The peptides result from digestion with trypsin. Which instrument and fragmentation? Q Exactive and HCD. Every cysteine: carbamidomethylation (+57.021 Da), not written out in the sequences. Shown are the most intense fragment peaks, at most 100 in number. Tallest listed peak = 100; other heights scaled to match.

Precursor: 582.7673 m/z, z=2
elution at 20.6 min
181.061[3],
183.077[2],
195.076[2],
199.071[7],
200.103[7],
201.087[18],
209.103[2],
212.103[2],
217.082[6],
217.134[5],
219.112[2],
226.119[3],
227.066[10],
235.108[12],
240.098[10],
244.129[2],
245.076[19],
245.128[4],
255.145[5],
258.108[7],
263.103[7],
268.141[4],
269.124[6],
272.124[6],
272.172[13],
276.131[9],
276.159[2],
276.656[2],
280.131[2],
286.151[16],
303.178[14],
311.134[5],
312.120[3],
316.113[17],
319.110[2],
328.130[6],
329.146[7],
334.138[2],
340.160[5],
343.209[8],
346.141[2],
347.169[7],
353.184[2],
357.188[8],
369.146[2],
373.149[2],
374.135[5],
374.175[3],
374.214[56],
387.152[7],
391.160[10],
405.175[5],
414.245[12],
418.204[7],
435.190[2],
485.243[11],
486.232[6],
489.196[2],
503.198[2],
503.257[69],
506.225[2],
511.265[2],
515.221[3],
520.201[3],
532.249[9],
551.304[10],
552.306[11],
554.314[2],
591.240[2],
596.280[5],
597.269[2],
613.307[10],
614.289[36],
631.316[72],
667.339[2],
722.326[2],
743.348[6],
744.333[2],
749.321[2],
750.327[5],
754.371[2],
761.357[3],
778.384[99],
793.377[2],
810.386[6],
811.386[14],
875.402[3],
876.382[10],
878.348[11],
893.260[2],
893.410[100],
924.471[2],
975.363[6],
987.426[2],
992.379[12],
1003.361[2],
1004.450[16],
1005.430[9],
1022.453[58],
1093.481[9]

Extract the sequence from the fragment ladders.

Neutral precursor mass: 1163.520 Da, from m/z 582.7673 at charge 2+.

y fragments, read from the C-terminus, starting with one water and one proton (19.018):
y2 303.178: +284.160 = a gap that may be Q + R (this step gives no order)
y3 374.214: +71.036 = A
y4 503.257: +129.043 = E
y5 631.316: +128.059 = Q
y6 778.384: +147.068 = F
y7 893.410: +115.026 = D
y8 1022.453: +129.043 = E
y9 1093.481: +71.028 = A
Beyond the last y ion, up to the whole peptide (MH+): 71.05 = A

b series read N-terminus first; origin at a proton (1.007):
b(n) 272.124: +271.117 = a gap that may be D + R (this step gives no order)
b(n) 387.152: +115.028 = D

These steps get as far as AAEDFQEA{284.160}, leaving the gaps open.

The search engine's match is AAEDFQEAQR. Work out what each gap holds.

284.160: QR, 284.160 by calculation
The whole peptide comes to 1163.521 Da, against 1163.520 measured.

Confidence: near certain
Fragment assignments:
  183.077 internal-AE-H2O
  200.103 internal-AQ
  201.087 internal-AE
  217.082 internal-ED-CO
  227.066 internal-ED-H2O
  235.108 internal-DF-CO
  240.098 internal-QE-H2O
  244.129 a3
  245.076 internal-ED
  258.108 internal-QE
  263.103 internal-DF
  272.124 b3
  286.151 y2-NH3
  303.178 y2
  311.134 internal-QEA-H2O
  316.113 internal-AED
  329.146 internal-QEA
  357.188 y3-NH3
  374.214 y3
  387.152 b4
  391.160 internal-DFQ
  405.175 internal-FQE
  485.243 y4-H2O
  486.232 y4-NH3
  503.257 y4
  520.201 internal-EDFQ
  613.307 y5-H2O
  614.289 y5-NH3
  631.316 y5
  761.357 y6-NH3
  778.384 y6
  875.402 y7-H2O
  876.382 y7-NH3
  893.410 y7
  1004.450 y8-H2O
  1005.430 y8-NH3
  1022.453 y8
  1093.481 y9